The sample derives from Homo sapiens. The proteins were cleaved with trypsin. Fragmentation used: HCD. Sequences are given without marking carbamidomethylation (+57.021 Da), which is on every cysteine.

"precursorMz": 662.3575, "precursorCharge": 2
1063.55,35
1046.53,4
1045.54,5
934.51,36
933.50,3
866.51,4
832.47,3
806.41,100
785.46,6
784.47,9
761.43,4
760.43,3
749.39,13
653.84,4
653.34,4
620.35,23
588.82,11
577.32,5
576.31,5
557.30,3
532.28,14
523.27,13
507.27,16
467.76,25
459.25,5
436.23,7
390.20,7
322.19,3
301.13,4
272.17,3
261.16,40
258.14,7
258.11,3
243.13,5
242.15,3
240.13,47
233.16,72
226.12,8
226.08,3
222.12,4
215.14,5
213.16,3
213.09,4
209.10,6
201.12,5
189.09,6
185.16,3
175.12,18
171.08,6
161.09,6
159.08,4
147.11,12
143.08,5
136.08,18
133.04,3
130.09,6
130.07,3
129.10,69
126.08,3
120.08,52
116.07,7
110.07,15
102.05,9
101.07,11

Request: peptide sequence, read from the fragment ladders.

Neutral precursor mass: 1322.700 Da, from m/z 662.3575 at charge 2+.

y series, read from the C-terminus, starting from water plus a proton (19.018):
y1 175.12: +156.10 = R
y2 322.19: +147.07 = F
y3 436.23: +114.04 = N
y4 507.27: +71.04 = A
y5 620.35: +113.08 = L/I
y6 749.39: +129.04 = E
y7 806.41: +57.02 = G
y8 934.51: +128.10 = K
y9 1063.55: +129.04 = E
Last y ion to whole peptide (MH+): 260.16 = a gap that may be F + L/I (this step gives no order)

b series (read from the N-terminus; start 1.007, a proton):
b2 261.16: +260.15 = a gap that may be F + L/I (this step gives no order)
b3 390.20: +129.04 = E

These steps get as far as <gap 260.15>EKGELANFR, leaving the gaps open. Read L as L or I.

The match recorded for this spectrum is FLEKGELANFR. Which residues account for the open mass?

260.15: FL, 260.152 by calculation
Calculated mass 1322.698 Da; observed 1322.700 Da.

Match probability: 99%
Matched peaks: 102.05 -> immonium E, 120.08 -> immonium F, 175.12 -> y1, 215.14 -> internal LE-28, 233.16 -> a2, 240.13 -> internal EK-18, 243.13 -> internal LE, 258.14 -> internal EK, 261.16 -> b2, 322.19 -> y2, 390.20 -> b3, 436.23 -> y3, 459.25 -> y8-17^2+, 467.76 -> y8^2+, 507.27 -> y4, 523.27 -> y9-18^2+, 532.28 -> y9^2+, 588.82 -> y10^2+, 620.35 -> y5, 653.34 -> precursor-18^2+, 653.84 -> precursor-17^2+, 749.39 -> y6, 806.41 -> y7, 934.51 -> y8, 1045.54 -> y9-18, 1046.53 -> y9-17, 1063.55 -> y9